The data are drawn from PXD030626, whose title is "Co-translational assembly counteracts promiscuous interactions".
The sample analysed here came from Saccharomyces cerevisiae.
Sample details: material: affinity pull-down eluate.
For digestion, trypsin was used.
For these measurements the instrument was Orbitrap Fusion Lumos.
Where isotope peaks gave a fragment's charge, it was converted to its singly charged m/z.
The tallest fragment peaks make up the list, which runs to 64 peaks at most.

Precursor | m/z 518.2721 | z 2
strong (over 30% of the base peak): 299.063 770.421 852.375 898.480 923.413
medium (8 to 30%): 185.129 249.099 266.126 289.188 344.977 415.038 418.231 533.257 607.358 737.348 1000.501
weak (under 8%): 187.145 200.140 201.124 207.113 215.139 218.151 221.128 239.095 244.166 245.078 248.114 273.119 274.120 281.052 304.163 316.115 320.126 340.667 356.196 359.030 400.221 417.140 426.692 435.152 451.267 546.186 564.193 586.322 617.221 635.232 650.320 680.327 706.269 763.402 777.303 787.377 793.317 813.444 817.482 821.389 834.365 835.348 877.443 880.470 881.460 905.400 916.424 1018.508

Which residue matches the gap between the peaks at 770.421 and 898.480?
The difference is 128.059, which corresponds to glutamine (Q), residue mass 128.059.

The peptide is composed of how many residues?
A total of 8 residues.

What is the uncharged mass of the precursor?
The expression (m/z − 1.00728) × 2 evaluates to 1034.530 Da.

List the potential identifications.
HQYGVYIR (99%)

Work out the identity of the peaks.
ion	m/z
b2-H2O	248.114
b2-NH3	249.099
b2	266.126
y3	451.267
y5	607.358
y6	770.421
y7-NH3	881.460
y7	898.480

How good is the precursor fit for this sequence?
The theoretical m/z is 518.2722, which gives an error of -0.1 ppm.

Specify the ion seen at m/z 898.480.
The signal at m/z 898.480 is annotated y7: the last 7 residues (QYGVYIR), charge 1+.